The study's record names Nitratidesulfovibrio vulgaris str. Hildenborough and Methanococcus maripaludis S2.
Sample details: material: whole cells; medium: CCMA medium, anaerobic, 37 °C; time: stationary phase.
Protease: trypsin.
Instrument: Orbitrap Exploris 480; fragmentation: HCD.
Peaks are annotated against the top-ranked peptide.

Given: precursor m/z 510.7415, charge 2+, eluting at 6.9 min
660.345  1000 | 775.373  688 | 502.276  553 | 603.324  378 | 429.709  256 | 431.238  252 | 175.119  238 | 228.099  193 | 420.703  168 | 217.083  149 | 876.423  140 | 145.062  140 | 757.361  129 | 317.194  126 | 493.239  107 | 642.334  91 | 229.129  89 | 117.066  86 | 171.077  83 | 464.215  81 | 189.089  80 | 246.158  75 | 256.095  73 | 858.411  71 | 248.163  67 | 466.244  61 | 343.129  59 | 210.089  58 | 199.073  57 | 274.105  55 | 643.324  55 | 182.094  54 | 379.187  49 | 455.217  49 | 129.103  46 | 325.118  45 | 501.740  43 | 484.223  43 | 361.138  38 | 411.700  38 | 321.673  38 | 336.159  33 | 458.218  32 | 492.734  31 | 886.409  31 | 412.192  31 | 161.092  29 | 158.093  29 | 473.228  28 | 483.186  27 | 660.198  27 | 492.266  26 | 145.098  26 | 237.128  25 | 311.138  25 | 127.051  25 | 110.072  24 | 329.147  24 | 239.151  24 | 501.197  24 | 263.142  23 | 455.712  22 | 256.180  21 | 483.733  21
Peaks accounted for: 175.119: y1 +R, 246.158: y2 +A, 317.194: y3 +A, 431.238: y4 +N, 502.276: y5 +A, 603.324: y6 +T, 660.345: y7 +G, 775.373: y8 +D, 876.423: y9 +T, 145.062: b2 +GS, 361.138: b4 +TD, 158.093: y1-NH3, 229.129: y2-NH3, 642.334: y7-H2O, 643.324: y7-NH3, 321.673: y7-H2O^2, 757.361: y8-H2O, 379.187: y8-H2O^2, 858.411: y9-H2O, 429.709: y9-H2O^2, 473.228: y10-H2O^2, 127.051: b2-H2O, 228.099: b3-H2O, 343.129: b4-H2O, 501.197: b6-H2O, 117.066: a2, 501.740: precursor-H2O^2, 161.092: int ST-CO, 171.077: int ST-H2O, 189.089: int ST, 199.073: int TD-H2O, 217.083: int TD, 256.095: int TDG-H2O, 274.105: int TDG
Rank 1: GSTDGTANAAR (firm, 99%)
Molecular formula: C38H65N15O18 | Monoisotopic mass: 1019.4632 Da | Precursor mass error: +5.1 ppm | Bonds covered: 9 of 10 | Protein match: Glycosyl transferase, group 2 family protein (DVU_2059, Q72AD8) | Order not fixed by the main ion series: G1-S2